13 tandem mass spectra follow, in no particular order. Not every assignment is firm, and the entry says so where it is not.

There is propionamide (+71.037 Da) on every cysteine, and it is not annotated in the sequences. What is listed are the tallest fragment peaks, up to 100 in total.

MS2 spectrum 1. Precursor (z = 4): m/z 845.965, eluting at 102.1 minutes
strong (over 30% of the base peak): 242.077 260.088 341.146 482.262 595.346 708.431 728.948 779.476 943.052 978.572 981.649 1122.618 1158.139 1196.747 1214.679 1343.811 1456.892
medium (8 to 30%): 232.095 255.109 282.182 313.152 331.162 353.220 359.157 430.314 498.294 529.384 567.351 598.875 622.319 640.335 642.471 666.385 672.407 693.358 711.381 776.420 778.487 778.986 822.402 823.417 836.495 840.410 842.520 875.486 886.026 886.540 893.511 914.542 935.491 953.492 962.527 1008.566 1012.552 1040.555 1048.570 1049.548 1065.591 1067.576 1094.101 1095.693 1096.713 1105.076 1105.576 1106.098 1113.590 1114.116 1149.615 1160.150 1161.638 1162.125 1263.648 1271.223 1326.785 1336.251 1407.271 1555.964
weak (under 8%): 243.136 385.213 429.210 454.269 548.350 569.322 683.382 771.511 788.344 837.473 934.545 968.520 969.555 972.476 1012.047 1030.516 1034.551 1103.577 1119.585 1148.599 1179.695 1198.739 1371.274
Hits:
1. DGSVPLAAEILAGGCAGGSQVIFTNPLEIVK[Methyl]IR (confidence 0.75)
2. DGSVPLAAEILAGGCAGGSQVIFTNPLEIVKIR[Methyl] (confidence 0.10)
The doubt is over which residue is modified.
Taxon: Homo sapiens
Identified fragments under the best match:
430.314 y3
529.384 y4
642.471 y5
771.511 y6
981.649 y8
1095.693 y9
548.350 y9^2
1196.747 y10
598.875 y10^2
1343.811 y11
672.407 y11^2
1456.892 y12
728.948 y12^2
1555.964 y13
778.487 y13^2
842.520 y14^2
886.026 y15^2
914.542 y16^2
943.052 y17^2
978.572 y18^2
1065.591 y19^2
1094.101 y20^2
1122.618 y21^2
1158.139 y22^2
1214.679 y23^2
1271.223 y24^2
1371.274 y26^2
260.088 b3
359.157 b4
640.335 b7
711.381 b8
840.410 b9
953.492 b10
1326.785 y11-NH3
934.545 y17-NH3^2
969.555 y18-H2O^2
1114.116 y21-NH3^2
1149.615 y22-NH3^2
242.077 b3-H2O
341.146 b4-H2O
622.319 b7-H2O
693.358 b8-H2O
822.402 b9-H2O
935.491 b10-H2O
1048.570 b11-H2O
232.095 a3
331.162 a4
243.136 internal EI
282.182 internal PLA
313.152 internal TNP
353.220 internal PLAA
385.213 internal LAAE
482.262 internal PLAAE
595.346 internal PLAAEI
778.986 y13^2 M+1

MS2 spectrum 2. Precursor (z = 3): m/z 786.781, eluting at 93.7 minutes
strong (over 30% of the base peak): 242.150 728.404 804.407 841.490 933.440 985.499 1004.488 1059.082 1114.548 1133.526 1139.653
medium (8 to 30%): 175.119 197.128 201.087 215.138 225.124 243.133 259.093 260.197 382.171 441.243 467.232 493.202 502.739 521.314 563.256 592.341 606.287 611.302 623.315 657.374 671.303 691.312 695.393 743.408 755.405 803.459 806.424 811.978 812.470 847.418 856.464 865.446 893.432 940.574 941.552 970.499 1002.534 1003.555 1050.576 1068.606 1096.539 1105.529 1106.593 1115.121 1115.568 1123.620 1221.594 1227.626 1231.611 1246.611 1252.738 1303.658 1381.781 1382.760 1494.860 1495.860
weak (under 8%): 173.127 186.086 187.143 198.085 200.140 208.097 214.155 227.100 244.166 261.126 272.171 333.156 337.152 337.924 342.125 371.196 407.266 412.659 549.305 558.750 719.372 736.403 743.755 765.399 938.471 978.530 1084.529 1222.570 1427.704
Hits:
1. LQLN[Ammonia-loss]GNLQLELAQVLAQERPK (confidence 0.35)
2. LQLNGN[Ammonia-loss]LQLELAQVLAQERPK (confidence 0.35)
The doubt is over which residue is modified.
Identified fragments under the best match:
244.166 y2
657.374 y5
728.404 y6
841.490 y7
940.574 y8
1068.606 y9
1139.653 y10
1252.738 y11
1381.781 y12
1494.860 y13
811.978 y14^2
1002.534 y18^2
1059.082 y19^2
242.150 b2
623.315 b6
736.403 b7
1106.593 b10
803.459 y14-NH3^2
1050.576 y19-NH3^2
225.124 b2-NH3
606.287 b6-NH3
719.372 b7-NH3
847.418 b8-NH3
214.155 a2
382.171 internal LN[Ammonia-loss]GN
1495.860 y13 M+1

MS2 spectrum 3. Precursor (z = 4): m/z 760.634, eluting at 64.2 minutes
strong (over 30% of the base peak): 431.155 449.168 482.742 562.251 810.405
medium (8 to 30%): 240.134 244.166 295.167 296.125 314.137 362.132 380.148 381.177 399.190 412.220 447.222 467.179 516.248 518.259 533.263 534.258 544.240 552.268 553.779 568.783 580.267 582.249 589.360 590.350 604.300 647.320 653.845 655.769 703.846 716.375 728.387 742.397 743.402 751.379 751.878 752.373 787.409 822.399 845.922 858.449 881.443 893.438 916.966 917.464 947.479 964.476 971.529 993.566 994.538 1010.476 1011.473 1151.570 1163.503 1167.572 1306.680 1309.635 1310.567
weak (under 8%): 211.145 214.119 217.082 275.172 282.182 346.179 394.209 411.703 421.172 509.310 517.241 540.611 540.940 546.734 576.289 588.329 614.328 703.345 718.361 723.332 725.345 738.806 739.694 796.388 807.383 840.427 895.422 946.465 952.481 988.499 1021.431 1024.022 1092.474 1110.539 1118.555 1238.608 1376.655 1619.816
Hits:
1. TAPAAPAEDAVAAAAAAPSEPSEPSRPSPQPK (confidence 0.90)
Modified residues: none
Intensity explained: 27%
Taxon: Homo sapiens
Order not shown by the fragments: T1-A5, P6-A10, V11-A13, P18-S19, P21-E23, P24-Q30, P31-K32
Identified fragments:
244.166 y2
993.566 y9
1306.680 y12
653.845 y12^2
718.361 y13^2
1619.816 y15
810.405 y15^2
540.611 y15^3
845.922 y16^2
881.443 y17^2
916.966 y18^2
952.481 y19^2
412.220 b5
895.422 b10
394.209 b5-H2O
1118.555 b13-H2O
214.119 internal AAA
240.134 internal APA
296.125 internal PSE-H2O
314.137 internal PSE
917.464 y18^2 M+1

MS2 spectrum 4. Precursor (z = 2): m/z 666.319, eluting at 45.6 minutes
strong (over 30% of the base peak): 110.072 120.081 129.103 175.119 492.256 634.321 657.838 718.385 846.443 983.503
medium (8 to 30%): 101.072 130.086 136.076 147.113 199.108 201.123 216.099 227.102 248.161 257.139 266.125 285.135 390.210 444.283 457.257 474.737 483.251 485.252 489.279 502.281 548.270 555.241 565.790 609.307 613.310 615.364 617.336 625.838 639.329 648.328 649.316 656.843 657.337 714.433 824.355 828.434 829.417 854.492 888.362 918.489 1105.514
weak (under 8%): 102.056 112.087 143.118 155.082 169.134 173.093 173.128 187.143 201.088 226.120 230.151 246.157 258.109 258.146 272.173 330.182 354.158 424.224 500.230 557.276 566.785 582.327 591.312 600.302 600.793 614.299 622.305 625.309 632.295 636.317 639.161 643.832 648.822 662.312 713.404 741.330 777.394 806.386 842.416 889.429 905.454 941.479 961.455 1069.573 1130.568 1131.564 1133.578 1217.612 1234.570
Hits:
1. AED[Dehydrated]KEWM[Oxidation]PVTK (confidence 0.30)
2. AEDKE[Dehydrated]WM[Oxidation]PVTK (confidence 0.10)
The doubt is over which residue is modified.
Identified fragments under the best match:
147.113 y1
248.161 y2
444.283 y4
591.312 y5
777.394 y6
1131.564 y9
201.088 b2
555.241 b5
741.330 b6
888.362 b7
129.103 y1-H2O
130.086 y1-NH3
230.151 y2-H2O
713.404 y6-CH4SO
889.429 y7-NH3
557.276 y9-H2O^2
824.355 b7-CH4SO
173.093 a2
634.321 precursor-CH4SO^2
102.056 E immonium

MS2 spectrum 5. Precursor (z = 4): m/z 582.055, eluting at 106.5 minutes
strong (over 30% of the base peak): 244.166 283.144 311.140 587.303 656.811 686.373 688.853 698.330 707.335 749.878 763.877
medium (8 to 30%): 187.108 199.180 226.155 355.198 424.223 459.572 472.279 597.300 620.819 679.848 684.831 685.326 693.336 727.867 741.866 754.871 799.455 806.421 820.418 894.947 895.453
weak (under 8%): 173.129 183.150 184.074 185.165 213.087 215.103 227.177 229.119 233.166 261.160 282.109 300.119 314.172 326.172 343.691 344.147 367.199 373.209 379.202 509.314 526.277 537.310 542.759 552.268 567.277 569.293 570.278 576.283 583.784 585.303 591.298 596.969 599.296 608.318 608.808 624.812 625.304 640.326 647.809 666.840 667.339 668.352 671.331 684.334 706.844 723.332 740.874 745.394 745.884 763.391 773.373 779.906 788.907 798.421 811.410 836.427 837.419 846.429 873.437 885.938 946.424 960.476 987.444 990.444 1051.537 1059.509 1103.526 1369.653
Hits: unidentified

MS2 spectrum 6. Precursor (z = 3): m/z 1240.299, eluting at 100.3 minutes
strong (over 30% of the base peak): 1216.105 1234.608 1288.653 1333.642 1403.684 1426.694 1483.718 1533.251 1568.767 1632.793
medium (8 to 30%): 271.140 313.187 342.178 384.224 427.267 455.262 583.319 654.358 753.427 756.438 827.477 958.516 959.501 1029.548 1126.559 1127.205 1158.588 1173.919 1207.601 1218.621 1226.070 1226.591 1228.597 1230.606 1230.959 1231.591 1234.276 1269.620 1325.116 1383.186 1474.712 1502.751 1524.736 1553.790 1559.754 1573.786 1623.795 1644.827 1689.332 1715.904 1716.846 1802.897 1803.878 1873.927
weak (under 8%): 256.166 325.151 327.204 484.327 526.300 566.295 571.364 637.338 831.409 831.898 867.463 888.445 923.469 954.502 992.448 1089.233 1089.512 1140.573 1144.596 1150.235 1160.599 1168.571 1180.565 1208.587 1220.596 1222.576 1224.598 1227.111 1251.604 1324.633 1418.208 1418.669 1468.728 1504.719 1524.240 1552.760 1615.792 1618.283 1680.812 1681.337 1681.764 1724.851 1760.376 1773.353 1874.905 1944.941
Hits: none found

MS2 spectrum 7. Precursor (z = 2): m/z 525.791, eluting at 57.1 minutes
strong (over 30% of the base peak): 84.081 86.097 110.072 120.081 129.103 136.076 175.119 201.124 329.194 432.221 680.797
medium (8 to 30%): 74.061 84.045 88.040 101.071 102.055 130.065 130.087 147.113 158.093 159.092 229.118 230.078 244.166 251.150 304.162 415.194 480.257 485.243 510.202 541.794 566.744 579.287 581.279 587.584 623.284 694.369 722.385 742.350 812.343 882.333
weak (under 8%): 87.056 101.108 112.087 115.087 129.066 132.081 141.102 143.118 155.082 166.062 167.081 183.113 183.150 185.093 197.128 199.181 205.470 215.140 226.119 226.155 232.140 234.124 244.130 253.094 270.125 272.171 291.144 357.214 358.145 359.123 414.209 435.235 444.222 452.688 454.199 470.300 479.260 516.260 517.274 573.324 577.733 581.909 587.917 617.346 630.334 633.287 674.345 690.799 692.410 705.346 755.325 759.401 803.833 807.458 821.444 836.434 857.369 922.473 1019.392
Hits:
1. KDIIHDPGR (confidence 0.99)
Modified residues: none
Intensity explained: 35%
Taxon: Homo sapiens
Termini: one end was not made by the enzyme
Order not shown by the fragments: none
Identified fragments:
175.119 y1
232.140 y2
329.194 y3
444.222 y4
581.279 y5
291.144 y5^2
694.369 y6
807.458 y7
922.473 y8
244.130 b2
357.214 b3
470.300 b4
722.385 b6
158.093 y1-NH3
226.119 b2-H2O
101.108 a1
517.274 precursor-NH3^2
479.260 internal DIIH
84.081 K-NH3 immonium
86.097 L/I immonium
88.040 D immonium
110.072 H immonium
112.087 R-NH3 immonium

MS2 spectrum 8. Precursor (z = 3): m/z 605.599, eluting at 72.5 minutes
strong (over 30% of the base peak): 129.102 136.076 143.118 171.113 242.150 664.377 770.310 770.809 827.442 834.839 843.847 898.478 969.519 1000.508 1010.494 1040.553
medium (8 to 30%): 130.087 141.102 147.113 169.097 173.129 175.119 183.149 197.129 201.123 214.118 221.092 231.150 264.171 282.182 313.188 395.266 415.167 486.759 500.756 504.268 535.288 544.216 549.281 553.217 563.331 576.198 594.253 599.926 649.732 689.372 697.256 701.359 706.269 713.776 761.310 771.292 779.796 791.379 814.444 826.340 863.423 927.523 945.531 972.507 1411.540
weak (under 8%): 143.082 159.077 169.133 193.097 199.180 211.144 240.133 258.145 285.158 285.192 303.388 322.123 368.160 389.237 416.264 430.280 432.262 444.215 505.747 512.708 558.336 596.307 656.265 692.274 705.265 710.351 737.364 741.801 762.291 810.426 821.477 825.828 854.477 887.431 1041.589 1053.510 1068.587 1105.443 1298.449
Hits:
1. KFGYVDFESAEDLEK, carrying a calcium ion in place of two protons (+37.947 Da) at an undetermined site (confidence 0.90)
Taxon: Homo sapiens
Identified fragments:
147.113 y1
389.237 y3
504.268 y4
415.167 y7^2
1105.443 y9
553.217 y9^2
741.801 y12^2
843.847 y14^2
710.351 b6
656.265 b11^2
713.776 b12^2
770.310 b13^2
834.839 b14^2
129.102 y1-H2O
130.087 y1-NH3
258.145 y2-H2O
544.216 y9-H2O^2
705.265 b12-NH3^2
761.310 b13-H2O^2
825.828 b14-H2O^2
599.926 precursor-NH3^3
368.160 internal FGY
136.076 Y immonium
770.809 b13^2 M+1

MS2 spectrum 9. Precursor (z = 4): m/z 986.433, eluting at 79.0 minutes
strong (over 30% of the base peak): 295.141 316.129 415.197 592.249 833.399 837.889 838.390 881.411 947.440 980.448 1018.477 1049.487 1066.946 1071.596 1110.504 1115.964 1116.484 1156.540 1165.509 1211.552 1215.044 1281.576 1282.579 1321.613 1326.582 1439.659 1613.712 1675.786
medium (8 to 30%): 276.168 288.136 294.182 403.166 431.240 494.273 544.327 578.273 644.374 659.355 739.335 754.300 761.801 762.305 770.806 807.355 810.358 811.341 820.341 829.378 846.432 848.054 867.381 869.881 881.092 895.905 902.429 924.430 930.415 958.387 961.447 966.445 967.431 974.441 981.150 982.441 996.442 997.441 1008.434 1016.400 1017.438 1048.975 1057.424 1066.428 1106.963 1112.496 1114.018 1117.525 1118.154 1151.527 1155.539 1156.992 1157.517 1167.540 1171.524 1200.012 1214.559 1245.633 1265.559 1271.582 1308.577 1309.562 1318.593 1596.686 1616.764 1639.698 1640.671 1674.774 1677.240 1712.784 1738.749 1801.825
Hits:
1. AKS[Phospho]PQPPVEEEDEHFDDTVVCLDTYNCDLHFK (confidence 0.80)
Identified fragments:
294.182 y2
431.240 y3
544.327 y4
659.355 y5
833.399 y6
947.440 y7
1110.504 y8
1211.552 y9
1326.582 y10
1439.659 y11
1613.712 y12
807.355 y12^2
1712.784 y13
592.249 b5
958.387 b16^2
1066.428 b18^2
1115.964 b19^2
930.415 y7-NH3
1308.577 y10-H2O
1309.562 y10-NH3
1596.686 y12-NH3
494.273 b5-H3PO4
997.441 b9-NH3
1017.438 b18-H3PO4^2
1057.424 b18-H2O^2
1106.963 b19-H2O^2
1156.992 b20-NH3^2
403.166 internal CLD

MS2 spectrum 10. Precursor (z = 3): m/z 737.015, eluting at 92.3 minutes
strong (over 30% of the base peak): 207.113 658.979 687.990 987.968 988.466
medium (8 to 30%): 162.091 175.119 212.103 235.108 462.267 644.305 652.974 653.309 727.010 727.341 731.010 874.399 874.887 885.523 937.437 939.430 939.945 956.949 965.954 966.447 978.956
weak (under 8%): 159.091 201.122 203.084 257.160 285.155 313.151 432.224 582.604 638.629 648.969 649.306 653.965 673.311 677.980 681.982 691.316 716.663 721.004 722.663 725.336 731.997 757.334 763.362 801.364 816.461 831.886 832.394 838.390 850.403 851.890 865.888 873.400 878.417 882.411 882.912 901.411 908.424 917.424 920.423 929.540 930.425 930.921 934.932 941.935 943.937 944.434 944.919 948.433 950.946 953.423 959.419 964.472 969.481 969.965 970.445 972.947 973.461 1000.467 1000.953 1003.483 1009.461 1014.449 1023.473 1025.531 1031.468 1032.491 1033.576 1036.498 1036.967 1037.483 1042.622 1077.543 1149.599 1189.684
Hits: not identified

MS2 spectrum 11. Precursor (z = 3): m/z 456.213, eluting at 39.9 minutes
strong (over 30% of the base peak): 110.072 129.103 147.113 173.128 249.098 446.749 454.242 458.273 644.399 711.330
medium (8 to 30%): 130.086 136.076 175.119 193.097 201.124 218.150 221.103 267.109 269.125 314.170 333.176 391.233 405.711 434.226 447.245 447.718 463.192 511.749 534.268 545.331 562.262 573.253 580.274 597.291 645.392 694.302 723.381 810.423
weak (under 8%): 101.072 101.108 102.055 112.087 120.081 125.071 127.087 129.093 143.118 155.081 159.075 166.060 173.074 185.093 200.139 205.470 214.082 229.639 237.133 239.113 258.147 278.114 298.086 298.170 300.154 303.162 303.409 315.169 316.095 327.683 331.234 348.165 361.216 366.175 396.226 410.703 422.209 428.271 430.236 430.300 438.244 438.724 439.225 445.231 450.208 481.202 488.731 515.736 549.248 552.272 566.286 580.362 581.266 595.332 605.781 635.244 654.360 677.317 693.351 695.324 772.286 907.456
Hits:
1. SGS[Dehydrated]MDPSGAHPSVR (confidence 0.35)
2. S[Dehydrated]GSMDPSGAHPSVR (confidence 0.35)
3. SGSMD[Dehydrated]PSGAHPSVR (confidence 0.15)
The doubt is over which residue is modified.
Taxon: Homo sapiens
Identified fragments under the best match:
175.119 y1
361.216 y3
458.273 y4
229.639 y4^2
595.332 y5
298.170 y5^2
723.381 y7
810.423 y8
405.711 y8^2
907.456 y9
454.242 y9^2
511.749 y10^2
214.082 b3
772.286 b9
445.231 y9-H2O^2
450.208 precursor-H2O^3
110.072 H immonium
112.087 R-NH3 immonium

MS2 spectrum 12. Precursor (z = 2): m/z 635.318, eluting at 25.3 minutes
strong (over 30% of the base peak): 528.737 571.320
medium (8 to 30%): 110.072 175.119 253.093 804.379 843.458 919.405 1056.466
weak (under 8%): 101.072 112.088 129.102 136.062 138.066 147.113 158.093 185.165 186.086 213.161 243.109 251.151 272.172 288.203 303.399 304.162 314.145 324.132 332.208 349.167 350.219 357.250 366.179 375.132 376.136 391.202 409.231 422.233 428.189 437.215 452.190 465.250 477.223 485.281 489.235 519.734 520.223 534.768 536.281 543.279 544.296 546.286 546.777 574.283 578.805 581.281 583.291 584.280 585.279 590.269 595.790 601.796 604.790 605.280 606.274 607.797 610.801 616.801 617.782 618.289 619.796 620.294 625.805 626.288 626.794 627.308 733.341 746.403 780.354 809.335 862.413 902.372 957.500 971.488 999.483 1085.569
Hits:
1. VLHDAQQQCR isolated at M+1 (confidence 0.99)
Modified residues: only the fixed ones
Intensity explained: 45%
Taxon: Homo sapiens
Order not shown by the fragments: none
Identified fragments:
175.119 y1
349.167 y2
477.223 y3
605.280 y4
733.341 y5
804.379 y6
919.405 y7
1056.466 y8
528.737 y8^2
585.279 y9^2
213.161 b2
350.219 b3
465.250 b4
536.281 b5
158.093 y1-NH3
902.372 y7-NH3
519.734 y8-H2O^2
520.223 y8-NH3^2
332.208 b3-H2O
185.165 a2
625.805 precursor-H2O^2
251.151 internal LH
253.093 internal HD
324.132 internal HDA
366.179 internal LHD
437.215 internal LHDA
452.190 internal HDAQ
101.072 Q immonium
110.072 H immonium
112.088 R-NH3 immonium

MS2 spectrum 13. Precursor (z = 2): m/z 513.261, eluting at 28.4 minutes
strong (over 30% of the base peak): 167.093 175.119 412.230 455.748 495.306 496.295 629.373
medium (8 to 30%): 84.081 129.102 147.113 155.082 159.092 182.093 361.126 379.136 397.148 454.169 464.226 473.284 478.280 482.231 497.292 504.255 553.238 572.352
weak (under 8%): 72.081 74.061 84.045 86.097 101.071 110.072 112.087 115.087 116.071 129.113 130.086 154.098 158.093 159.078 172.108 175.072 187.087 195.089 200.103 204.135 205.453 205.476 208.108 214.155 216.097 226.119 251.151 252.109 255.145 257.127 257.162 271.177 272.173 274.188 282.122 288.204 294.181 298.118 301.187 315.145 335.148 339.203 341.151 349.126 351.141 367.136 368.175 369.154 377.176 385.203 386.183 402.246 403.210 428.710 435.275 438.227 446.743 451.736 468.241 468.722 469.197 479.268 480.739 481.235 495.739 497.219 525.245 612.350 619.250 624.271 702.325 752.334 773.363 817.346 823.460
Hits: no confident match

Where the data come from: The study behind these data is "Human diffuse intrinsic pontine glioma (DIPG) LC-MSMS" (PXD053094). This one is from Homo sapiens. Conditions of this sample: material: anti-Flag immunoprecipitate from whole-cell lysate; extract: Flag affinity pull-down, SDS-PAGE gel bands. Protein digestion was performed with trypsin. Fragmentation was carried out by HCD, with Q Exactive HF as the instrument.